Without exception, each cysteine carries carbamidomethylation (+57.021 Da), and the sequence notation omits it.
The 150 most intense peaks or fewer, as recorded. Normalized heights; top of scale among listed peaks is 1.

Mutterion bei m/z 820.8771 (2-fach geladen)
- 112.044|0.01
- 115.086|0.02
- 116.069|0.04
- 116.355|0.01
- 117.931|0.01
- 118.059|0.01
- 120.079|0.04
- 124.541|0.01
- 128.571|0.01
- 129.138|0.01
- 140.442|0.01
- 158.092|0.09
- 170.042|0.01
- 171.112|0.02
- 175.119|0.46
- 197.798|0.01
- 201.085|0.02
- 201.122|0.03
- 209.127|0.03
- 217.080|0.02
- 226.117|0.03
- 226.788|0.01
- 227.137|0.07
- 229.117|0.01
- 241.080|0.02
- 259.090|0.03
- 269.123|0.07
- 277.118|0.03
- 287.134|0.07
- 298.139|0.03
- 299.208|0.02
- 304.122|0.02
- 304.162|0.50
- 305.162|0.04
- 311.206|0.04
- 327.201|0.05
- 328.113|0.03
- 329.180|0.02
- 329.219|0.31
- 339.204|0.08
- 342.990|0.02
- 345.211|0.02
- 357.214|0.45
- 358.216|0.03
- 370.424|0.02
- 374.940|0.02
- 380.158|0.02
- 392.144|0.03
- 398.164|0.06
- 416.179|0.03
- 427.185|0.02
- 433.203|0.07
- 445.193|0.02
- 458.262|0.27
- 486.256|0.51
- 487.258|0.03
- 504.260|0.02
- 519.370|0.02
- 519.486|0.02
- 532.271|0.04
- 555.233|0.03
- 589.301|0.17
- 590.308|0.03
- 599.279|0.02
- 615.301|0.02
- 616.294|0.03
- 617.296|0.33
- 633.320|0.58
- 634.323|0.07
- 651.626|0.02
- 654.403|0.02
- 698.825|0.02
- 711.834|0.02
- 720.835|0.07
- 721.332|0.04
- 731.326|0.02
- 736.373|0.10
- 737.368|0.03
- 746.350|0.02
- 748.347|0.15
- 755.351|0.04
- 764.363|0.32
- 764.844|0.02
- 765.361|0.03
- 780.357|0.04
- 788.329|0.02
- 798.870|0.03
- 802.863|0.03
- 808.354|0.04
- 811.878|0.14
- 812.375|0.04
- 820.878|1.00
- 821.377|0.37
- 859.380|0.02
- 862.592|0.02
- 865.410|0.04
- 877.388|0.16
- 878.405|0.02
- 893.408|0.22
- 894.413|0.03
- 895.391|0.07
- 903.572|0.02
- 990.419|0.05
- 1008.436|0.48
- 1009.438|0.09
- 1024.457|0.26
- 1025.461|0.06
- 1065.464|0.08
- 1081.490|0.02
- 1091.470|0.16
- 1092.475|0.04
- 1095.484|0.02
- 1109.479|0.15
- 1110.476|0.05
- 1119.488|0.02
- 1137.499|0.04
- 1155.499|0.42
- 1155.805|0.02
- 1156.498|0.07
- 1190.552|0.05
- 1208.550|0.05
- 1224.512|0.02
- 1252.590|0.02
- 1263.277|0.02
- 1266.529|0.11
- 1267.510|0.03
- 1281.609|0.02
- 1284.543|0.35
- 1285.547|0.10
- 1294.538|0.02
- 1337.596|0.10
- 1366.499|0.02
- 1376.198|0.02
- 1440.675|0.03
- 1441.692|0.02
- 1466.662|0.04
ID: no reliable match

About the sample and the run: The sample analysed here came from Mus musculus. Recorded for this sample: strain: C57BL/6; material: primary cortical neurons (embryonic, 7 days in vitro); medium: neurobasal medium with B27; extract: N-terminal peptide enrichment (TAILS); fraction: fraction 2. The peptides result from digestion with trypsin. Run on LTQ Orbitrap, fragmented with HCD.